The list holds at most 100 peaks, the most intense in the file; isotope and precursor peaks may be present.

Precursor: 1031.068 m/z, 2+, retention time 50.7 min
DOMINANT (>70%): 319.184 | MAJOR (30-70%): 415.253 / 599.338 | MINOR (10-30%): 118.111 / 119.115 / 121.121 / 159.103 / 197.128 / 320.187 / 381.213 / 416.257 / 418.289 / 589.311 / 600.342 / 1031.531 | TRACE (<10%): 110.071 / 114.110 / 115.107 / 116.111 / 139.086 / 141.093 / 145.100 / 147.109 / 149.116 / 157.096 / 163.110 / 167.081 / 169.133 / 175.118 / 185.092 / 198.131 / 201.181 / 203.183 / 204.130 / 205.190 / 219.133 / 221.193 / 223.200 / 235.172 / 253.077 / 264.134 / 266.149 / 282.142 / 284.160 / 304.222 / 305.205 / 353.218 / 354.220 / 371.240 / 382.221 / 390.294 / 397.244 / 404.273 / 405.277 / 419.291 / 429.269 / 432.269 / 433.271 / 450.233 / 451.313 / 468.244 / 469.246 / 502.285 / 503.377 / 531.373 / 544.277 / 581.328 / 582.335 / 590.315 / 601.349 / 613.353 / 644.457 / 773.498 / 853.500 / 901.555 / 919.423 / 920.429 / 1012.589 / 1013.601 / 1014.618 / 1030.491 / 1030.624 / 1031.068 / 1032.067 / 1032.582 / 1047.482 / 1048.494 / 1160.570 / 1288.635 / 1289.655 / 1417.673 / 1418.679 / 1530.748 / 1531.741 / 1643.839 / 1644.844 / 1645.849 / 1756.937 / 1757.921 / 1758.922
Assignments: reporter ion at 114.110, reporter ion at 115.107, reporter ion at 116.111, reporter ion at 118.111, reporter ion at 119.115, reporter ion at 121.121, y1 at 175.118, y3 at 371.240, a1 at 390.294, b1 at 418.289, b1 isotope at 419.291, a2 at 503.377, b2 at 531.373, y5 at 589.311, y5 isotope at 590.315, b3 at 644.457, b4 at 773.498, b5 at 901.555, y9 at 919.423, y9 isotope at 920.429, parent^2 at 1031.068, y10 at 1047.482, y10 isotope at 1048.494, y11 at 1160.570, y12 at 1288.635, y13 at 1417.673, y13 isotope at 1418.679, y14 at 1530.748, y14 isotope at 1531.741, y15 at 1643.839, y15 isotope at 1644.844, y15 2nd isotope at 1645.849
First choice: [iTRAQ8plex]-ILLEQIQGGTDMSPVR (near certain)
Modifications: an iTRAQ 8-plex tag on the N-terminus; Chemical formula: C82[13C]7H153N24[15N]O28S; Calculated mass: 2060.1243 Da; Bond coverage: 10 of 15; Organism: Penaeus vannamei; Observed mass: 2060.121 Da

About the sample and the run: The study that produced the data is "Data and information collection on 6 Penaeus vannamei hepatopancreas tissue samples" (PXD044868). Sample species: Penaeus vannamei. Conditions of this sample: material: hepatopancreas; treatment: white spot syndrome virus infection; time: 12 h post infection. Digest: trypsin. The peptides were measured on Q Exactive HF.